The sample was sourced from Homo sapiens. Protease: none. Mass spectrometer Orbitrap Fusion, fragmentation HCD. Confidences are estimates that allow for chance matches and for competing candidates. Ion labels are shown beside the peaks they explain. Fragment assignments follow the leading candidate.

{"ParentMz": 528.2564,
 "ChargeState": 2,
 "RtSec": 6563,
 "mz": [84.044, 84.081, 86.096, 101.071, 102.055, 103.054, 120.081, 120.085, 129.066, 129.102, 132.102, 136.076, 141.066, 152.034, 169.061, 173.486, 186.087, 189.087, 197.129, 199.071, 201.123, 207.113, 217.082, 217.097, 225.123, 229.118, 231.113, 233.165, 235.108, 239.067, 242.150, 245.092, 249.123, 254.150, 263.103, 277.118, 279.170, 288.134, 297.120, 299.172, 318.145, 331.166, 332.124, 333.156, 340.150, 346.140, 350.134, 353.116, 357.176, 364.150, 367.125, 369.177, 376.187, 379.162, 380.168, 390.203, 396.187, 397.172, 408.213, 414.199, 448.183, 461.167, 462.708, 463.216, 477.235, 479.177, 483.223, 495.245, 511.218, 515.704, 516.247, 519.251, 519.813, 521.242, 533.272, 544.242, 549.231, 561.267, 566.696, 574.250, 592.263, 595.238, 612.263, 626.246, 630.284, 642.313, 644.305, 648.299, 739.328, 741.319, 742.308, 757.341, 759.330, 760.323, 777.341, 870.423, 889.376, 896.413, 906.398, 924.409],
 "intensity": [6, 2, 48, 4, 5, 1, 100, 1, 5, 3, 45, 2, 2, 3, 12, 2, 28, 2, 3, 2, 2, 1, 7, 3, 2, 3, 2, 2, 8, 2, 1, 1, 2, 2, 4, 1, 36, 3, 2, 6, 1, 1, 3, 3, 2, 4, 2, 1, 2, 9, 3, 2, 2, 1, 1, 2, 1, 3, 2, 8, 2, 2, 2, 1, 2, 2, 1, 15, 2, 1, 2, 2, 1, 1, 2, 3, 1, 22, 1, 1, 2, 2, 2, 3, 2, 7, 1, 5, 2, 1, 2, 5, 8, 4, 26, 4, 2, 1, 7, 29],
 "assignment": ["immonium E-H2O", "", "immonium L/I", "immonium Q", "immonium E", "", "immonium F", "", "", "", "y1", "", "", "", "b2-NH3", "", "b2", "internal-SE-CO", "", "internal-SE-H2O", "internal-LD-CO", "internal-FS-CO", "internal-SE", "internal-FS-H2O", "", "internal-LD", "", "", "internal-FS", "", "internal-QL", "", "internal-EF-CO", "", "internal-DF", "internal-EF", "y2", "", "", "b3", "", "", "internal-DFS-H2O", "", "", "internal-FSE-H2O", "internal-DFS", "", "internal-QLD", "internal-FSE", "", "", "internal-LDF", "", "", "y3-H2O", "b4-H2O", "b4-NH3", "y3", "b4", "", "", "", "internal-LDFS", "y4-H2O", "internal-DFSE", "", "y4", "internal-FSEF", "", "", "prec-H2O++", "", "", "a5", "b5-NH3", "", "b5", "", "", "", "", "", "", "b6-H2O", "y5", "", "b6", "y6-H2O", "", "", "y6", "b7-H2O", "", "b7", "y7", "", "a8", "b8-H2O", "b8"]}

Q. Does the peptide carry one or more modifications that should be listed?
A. No, there is none to report.

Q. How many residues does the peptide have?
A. 9 amino acid residues.

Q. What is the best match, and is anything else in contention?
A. GQLDFSEFL
Confidence in the match: 0.99
Could also be: none in contention

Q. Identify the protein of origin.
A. Protein S100-A11 (S100A11, P31949), residues 73 to 81.

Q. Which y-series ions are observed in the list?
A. y1, y2, y3, y4, y5, y6 and y7.